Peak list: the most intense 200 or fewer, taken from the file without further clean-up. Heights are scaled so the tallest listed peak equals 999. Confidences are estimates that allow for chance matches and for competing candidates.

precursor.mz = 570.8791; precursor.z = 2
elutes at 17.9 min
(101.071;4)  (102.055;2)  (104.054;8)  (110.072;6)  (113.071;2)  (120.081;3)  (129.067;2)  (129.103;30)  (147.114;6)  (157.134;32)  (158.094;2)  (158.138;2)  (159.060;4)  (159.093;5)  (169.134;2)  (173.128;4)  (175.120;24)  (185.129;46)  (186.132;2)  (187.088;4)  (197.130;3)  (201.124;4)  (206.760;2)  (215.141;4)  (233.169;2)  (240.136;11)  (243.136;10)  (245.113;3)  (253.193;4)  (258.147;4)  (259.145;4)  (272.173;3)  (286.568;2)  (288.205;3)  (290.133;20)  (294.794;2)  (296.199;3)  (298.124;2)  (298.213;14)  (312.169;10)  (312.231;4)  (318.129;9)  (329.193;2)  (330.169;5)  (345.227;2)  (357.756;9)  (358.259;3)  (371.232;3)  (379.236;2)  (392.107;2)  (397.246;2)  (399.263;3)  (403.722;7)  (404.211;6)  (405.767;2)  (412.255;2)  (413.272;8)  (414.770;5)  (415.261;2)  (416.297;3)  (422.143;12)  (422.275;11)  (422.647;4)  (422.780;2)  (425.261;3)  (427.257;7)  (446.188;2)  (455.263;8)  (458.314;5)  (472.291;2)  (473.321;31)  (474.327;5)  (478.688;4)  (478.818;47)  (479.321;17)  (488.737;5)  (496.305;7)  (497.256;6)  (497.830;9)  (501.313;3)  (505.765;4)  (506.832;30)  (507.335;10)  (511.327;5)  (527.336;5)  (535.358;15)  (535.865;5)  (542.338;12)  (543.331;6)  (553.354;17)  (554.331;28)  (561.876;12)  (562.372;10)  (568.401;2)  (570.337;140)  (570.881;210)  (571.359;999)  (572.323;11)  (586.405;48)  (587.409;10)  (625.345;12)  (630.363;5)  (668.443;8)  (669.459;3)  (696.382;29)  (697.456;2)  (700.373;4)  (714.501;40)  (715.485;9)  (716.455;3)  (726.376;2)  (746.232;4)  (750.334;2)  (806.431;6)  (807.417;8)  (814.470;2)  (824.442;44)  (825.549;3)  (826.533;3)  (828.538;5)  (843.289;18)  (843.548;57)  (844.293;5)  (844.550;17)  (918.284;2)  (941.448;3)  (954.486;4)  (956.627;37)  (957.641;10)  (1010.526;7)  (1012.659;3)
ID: ALIEKLGLRK (confidence 0.99)
Formula: C52H97N15O13
Calculated monoisotopic mass: 1139.7390 Da
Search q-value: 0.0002
Precursor neutral mass: 1139.744 Da
Residues the ladder does not order: L8-R9
Assignments: [(102.06, "immonium E"), (129.10, "y1-H2O"), (147.11, "y1"), (157.13, "a2"), (158.14, "a2 13C"), (185.13, "b2"), (186.13, "b2 13C"), (215.14, "internal-IE-CO"), (240.14, "internal-EK-H2O"), (243.14, "internal-IE"), (258.15, "internal-EK"), (298.21, "b3"), (357.76, "y6²⁺"), (358.26, "y6²⁺ 13C"), (371.23, "internal-IEK"), (399.26, "a4"), (413.27, "y7-H2O²⁺"), (416.30, "y3"), (422.28, "y7²⁺"), (422.78, "y7²⁺ 13C"), (427.26, "b4"), (473.32, "y4"), (474.33, "y4 13C"), (478.82, "y8²⁺"), (479.32, "y8²⁺ 13C"), (497.83, "b9²⁺"), (535.36, "y9²⁺"), (535.87, "y9²⁺ 13C"), (561.88, "precursor-H2O²⁺"), (570.88, "precursor²⁺"), (586.41, "y5"), (587.41, "y5 13C"), (668.44, "b6"), (714.50, "y6"), (825.55, "y7-H2O"), (826.53, "y7-NH3"), (843.55, "y7"), (844.55, "y7 13C"), (956.63, "y8")]
Apparently also in the isolation window: MWQAEAHIR/2 at m/z 571.28, with y1 175.12, y2 288.21, b2 318.13, y3 425.26, b3 446.19, y5 625.35, y6 696.38, y7 824.44, y8 1010.53

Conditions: The sample was obtained from Desulfofundulus sp. TPOSR. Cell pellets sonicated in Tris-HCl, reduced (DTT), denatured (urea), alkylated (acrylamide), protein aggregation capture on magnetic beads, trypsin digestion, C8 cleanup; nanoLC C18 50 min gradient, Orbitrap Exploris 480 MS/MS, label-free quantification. Conditions of this sample: strain: TPOSR (DSM 110707); genome: GCF_011393055.1; material: cells; treatment: lactate (20 mM) as electron donor; time: mid-exponential phase. Digested with trypsin. MS/MS on Orbitrap Exploris 480, fragmentation by HCD.